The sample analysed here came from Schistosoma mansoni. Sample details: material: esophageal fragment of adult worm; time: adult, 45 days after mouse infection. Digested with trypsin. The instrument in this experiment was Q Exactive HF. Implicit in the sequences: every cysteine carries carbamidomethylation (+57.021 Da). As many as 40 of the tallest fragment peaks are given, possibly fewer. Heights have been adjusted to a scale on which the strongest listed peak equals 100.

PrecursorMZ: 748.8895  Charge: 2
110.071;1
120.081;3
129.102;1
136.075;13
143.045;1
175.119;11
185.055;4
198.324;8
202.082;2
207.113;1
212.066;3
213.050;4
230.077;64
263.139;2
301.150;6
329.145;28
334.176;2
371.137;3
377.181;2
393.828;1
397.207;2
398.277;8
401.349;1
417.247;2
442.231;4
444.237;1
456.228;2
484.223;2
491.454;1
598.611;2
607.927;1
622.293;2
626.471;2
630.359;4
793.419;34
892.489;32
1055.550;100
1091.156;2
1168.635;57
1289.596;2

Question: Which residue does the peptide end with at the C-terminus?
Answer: Arginine, i.e. R.

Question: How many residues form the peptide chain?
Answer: Number of residues: 12.

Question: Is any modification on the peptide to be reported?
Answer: No modifications to list.

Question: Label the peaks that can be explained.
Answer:
* 175.119 = y1 +R
* 417.247 = y3 +LE
* 630.359 = y5 +NV
* 793.419 = y6 +Y
* 892.489 = y7 +V
* 1055.550 = y8 +Y
* 1168.635 = y9 +I
* 230.077 = b2 +DN
* 329.145 = b3 +V
* 442.231 = b4 +I
* 212.066 = b2-H2O
* 213.050 = b2-NH3
* 202.082 = a2
* 301.150 = a3
* 263.139 = YV internal
* 377.181 = VYN internal
* 136.075 = Imm-Y

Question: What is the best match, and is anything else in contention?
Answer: DNVIYVYNVLER (prob. 0.99)

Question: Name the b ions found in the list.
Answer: b2, b3 and b4.